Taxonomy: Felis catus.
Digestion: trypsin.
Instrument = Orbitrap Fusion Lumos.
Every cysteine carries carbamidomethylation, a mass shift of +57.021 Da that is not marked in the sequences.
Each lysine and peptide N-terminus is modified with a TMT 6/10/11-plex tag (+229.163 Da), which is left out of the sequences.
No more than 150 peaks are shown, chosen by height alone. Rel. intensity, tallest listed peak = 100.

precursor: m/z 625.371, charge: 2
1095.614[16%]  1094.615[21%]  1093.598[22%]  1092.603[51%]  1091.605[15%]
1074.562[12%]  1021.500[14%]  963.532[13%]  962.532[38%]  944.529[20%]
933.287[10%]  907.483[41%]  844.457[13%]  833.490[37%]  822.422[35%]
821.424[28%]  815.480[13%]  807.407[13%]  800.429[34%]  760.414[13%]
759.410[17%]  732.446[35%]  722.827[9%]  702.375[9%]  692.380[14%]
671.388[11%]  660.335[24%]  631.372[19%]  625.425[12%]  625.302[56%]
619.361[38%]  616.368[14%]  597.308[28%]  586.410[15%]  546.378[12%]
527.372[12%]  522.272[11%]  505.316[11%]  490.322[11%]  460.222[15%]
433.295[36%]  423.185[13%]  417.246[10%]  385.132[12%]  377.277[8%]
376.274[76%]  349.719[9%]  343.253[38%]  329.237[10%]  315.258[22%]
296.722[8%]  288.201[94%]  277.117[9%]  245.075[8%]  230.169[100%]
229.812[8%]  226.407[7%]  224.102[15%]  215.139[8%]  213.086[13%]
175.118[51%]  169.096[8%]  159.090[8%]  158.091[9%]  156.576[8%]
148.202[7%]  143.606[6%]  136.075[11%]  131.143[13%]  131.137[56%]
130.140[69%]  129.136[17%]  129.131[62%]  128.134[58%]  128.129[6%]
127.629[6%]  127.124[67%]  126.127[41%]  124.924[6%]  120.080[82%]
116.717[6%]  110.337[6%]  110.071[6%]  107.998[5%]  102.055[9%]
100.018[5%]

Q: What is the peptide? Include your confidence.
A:
1. IFELTELR - 99%

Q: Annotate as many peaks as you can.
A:
imm. E: 102.06
imm. F: 120.08
reporter: 126.13
reporter: 127.12
reporter: 128.13
reporter: 128.13
reporter: 129.13
reporter: 129.14
reporter: 130.14
reporter: 131.14
reporter: 131.14
y1-17: 158.09
y1: 175.12
int. LT: 215.14
intact tag: 230.17
int. FE: 277.12
y2: 288.20
a1: 315.26
b1: 343.25
y3: 417.25
b2: 490.32
precursor-18(2+): 616.37
b3: 619.36
y5: 631.37
b4: 732.45
b5-18: 815.48
b5: 833.49
y7: 907.48
b6-18: 944.53
b6: 962.53
b6 iso1: 963.53

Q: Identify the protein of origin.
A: WH1 domain-containing protein (HOMER1, A0ABI7YFU2), residues 337 to 344.

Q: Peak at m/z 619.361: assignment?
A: m/z 619.361 corresponds to b3, i.e. the first 3 residues (IFE), charge 1+.

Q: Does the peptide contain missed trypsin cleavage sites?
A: Missed sites: 0.